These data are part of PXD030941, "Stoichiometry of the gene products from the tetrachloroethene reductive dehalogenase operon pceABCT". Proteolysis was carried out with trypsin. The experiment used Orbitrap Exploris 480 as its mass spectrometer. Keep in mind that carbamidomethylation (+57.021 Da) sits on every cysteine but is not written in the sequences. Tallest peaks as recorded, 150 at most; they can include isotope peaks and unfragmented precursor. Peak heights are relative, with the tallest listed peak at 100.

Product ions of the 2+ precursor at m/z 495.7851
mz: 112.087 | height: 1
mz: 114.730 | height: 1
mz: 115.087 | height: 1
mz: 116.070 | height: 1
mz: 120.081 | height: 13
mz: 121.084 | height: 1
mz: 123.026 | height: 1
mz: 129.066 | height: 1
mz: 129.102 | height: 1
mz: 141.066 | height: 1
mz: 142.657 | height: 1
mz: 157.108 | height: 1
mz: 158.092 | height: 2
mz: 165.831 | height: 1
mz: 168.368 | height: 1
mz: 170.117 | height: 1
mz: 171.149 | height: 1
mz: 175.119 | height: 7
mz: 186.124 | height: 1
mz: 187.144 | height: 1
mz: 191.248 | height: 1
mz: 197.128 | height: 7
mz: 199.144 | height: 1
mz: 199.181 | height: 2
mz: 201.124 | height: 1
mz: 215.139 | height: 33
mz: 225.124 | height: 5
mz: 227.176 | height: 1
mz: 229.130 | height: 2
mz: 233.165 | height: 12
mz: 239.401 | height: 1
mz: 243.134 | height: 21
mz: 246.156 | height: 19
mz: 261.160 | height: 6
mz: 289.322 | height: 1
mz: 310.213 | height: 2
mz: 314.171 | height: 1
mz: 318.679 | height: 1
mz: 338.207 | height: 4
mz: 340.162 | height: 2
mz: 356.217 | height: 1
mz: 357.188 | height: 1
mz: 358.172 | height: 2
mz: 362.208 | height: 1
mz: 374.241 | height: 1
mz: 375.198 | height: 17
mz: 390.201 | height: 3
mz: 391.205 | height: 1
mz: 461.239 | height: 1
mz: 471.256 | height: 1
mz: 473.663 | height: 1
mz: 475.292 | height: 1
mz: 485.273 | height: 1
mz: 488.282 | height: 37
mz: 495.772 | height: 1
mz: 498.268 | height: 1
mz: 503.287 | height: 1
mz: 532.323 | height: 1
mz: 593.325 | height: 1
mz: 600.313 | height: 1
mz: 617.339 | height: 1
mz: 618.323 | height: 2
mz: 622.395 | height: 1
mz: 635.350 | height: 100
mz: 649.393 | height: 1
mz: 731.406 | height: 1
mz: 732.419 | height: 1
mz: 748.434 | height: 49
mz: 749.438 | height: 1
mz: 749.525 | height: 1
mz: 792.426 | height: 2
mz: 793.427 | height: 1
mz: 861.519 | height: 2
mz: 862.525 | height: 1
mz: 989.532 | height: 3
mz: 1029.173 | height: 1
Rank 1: ELIFIEAR, 0.99
Calculated mass: 989.5546 Da; Precursor mass error: +1.1 ppm; Intensity explained: 92%; Bonds covered: 7 of 7; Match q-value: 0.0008; Observed mass: 989.556 Da
Ions assigned: 175.119 y1, 246.156 y2, 375.198 y3, 488.282 y4, 635.350 y5, 748.434 y6, 861.519 y7, 243.134 b2, 356.217 b3, 503.287 b4, 157.108 y1-H2O, 158.092 y1-NH3, 229.130 y2-NH3, 357.188 y3-H2O, 358.172 y3-NH3, 471.256 y4-NH3, 617.339 y5-H2O, 618.323 y5-NH3, 731.406 y6-NH3, 225.124 b2-H2O, 338.207 b3-H2O, 485.273 b4-H2O, 215.139 a2, 475.292 a4, 199.181 int LI-CO, 227.176 int LI, 233.165 int IF-CO, 261.160 int IF, 314.171 int IEA, 374.241 int LIF, 390.201 int FIE, 461.239 int FIEA, 112.087 imm R-NH3, 120.081 imm F, 121.084 imm F iso1, 391.205 int FIE iso1, 749.438 y6 iso1, 862.525 y7 iso1